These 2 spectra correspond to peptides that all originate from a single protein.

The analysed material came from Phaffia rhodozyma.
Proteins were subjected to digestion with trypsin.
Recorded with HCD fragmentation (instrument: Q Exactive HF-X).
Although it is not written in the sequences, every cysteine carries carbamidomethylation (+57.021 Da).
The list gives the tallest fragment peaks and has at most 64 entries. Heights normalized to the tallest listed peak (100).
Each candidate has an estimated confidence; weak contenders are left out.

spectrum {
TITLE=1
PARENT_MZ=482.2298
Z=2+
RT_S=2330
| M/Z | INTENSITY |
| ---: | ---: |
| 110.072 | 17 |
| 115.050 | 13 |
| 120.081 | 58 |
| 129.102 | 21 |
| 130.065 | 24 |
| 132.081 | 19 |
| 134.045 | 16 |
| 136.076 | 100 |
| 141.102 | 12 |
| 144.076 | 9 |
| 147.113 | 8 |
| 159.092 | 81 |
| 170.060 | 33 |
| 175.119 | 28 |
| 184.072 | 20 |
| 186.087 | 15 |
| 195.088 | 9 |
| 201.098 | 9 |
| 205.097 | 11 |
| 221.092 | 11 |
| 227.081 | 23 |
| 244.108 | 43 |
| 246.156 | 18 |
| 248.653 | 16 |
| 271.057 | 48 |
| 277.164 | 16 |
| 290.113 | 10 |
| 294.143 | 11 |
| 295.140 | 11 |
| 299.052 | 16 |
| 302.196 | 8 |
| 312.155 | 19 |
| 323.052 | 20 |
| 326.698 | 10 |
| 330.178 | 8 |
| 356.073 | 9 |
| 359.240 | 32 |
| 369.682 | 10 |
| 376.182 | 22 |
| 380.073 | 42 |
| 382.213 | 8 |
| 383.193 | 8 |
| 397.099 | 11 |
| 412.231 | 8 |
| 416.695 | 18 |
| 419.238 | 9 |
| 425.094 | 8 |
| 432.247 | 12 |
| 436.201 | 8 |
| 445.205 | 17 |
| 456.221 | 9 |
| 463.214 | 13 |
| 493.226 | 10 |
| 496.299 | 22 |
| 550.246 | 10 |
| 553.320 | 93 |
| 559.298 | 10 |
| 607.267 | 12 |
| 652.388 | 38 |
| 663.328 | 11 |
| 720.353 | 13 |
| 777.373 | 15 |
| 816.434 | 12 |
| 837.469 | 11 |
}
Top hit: WGLGSSK[+114.0429]D, probability 99%
Explained peaks: y(1) (134.05), imm W (159.09), b(2) (244.11), y(2) (376.18), y(3)-H2O (445.21), y(3) (463.21), y(4) (550.25), y(5) (607.27), y(6) (720.35), y(7) (777.37)

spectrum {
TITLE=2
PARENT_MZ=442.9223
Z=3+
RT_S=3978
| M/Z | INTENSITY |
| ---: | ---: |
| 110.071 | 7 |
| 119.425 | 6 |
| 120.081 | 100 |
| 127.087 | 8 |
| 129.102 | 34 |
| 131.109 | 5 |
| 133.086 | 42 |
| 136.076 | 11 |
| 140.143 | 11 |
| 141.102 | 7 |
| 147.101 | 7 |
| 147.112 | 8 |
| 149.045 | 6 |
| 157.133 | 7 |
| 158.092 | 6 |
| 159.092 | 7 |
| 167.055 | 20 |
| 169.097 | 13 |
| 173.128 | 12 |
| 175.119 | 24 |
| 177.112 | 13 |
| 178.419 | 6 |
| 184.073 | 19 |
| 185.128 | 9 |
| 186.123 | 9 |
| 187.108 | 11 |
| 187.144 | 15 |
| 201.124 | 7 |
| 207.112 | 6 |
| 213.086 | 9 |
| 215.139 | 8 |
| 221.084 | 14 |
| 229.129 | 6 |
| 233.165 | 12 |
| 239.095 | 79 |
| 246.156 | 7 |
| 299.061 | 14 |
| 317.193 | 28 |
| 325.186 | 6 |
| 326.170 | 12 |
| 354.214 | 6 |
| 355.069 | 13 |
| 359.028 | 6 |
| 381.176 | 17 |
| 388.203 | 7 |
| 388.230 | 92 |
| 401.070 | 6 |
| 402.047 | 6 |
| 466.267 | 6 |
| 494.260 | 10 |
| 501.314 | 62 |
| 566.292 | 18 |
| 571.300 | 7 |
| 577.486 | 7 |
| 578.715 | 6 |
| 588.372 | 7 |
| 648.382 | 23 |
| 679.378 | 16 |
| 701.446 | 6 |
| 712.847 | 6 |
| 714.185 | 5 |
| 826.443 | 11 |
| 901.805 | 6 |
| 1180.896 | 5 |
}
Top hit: GKPAPDIFLAAAR, probability 99%
Explained peaks: imm F (120.08), b(3)-H2O++ (133.09), internal LA-CO (157.13), y(1)-NH3 (158.09), b(2)-NH3 (169.10), y(1) (175.12), internal LA (185.13), b(2) (186.12), internal PD (213.09), y(2)-NH3 (229.13), y(2) (246.16), y(3) (317.19), internal PDI (326.17), b(4) (354.21), internal PAPD (381.18), y(4) (388.23), internal PAPDI (494.26), y(5) (501.31), b(6) (566.29), y(6) (648.38), b(7) (679.38), b(8) (826.44)

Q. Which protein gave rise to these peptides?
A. Predicted haloacid-halidohydrolase and related hydrolases (A0A0F7SLB3).

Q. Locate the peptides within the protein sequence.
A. GKPAPDIFLAAAR (160-172), WGLGSSKD (251-258).

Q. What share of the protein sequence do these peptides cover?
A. The peptides cover 21 of the 258 residues, i.e. 8%.